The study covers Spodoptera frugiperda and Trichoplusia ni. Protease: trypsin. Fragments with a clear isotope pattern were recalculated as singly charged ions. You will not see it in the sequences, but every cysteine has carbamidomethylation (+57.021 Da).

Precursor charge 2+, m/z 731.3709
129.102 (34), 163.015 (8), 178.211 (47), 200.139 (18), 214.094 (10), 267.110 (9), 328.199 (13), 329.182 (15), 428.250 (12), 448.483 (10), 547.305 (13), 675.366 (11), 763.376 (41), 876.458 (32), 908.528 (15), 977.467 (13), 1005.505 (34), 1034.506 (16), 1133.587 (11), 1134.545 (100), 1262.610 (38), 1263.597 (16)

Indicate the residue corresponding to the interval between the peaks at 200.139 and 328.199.
The gap equals 128.060 and corresponds to glutamine (Q), which has a residue mass of 128.059.

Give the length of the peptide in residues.
Peptide length = 12 residues.

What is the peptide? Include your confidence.
- AKQEELSEMQIR [very high]

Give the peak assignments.
200.139 -> b2, 328.199 -> b3, 547.305 -> y4, 763.376 -> y6, 876.458 -> y7, 1005.505 -> y8, 1134.545 -> y9, 1262.610 -> y10

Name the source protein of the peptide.
Dynactin subunit 1 (LOC113492373, A0A7E5VBP3, Trichoplusia ni), residues 982 to 993.

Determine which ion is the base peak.
m/z 1134.545 is y9: the last 9 residues (EELSEMQIR), charge 1+.

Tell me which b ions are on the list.
b2 and b3.

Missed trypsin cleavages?
Yes, 1: after K2.